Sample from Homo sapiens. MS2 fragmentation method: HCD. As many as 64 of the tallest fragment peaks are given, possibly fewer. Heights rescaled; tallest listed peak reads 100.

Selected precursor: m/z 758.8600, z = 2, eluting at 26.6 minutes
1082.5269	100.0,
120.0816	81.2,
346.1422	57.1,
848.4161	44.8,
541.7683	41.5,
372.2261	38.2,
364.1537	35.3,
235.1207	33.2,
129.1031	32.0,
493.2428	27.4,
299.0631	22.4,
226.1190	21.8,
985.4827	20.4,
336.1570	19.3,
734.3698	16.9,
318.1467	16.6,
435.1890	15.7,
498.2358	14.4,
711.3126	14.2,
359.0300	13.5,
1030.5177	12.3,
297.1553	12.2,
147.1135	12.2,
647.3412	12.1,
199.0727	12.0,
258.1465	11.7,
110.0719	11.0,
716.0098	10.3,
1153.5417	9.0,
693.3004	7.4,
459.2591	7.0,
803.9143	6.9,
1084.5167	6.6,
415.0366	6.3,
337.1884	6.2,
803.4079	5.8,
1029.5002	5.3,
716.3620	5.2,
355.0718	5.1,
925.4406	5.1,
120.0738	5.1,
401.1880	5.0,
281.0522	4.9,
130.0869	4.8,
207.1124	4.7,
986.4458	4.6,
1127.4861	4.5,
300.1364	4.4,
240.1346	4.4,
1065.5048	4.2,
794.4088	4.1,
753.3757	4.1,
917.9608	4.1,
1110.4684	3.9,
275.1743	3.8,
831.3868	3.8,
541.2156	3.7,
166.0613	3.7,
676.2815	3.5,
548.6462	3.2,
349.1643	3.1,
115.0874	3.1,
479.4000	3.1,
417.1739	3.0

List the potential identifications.
[+42.0106]-SSFAPHNSSTSPQK 99%

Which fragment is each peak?
110.0719 immonium H, 120.0816 immonium F, 129.1031 y1-18, 130.0869 y1-17, 147.1135 y1, 199.0727 b2-18, 226.1190 int. PQ, 235.1207 int. PH, 258.1465 y2-17, 275.1743 y2, 336.1570 a3, 346.1422 b3-18, 349.1643 int. PHN, 364.1537 b3, 372.2261 y3, 417.1739 b4-18, 435.1890 b4, 459.2591 y4, 493.2428 y9(2+), 541.7683 y10(2+), 647.3412 y6, 716.3620 y7-18, 734.3698 y7, 831.3868 y8-17, 848.4161 y8, 985.4827 y9, 1065.5048 y10-17, 1082.5269 y10, 1127.4861 b11-18

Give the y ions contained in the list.
y1, y2, y3, y4, y6, y7, y8, y9 and y10.

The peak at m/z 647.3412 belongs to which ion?
At m/z 647.3412: y6, corresponding to the last 6 residues (STSPQK), charge 1+.

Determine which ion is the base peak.
Ion: y10. m/z: 1082.5269. Corresponds to the last 10 residues (PHNSSTSPQK), charge 1+.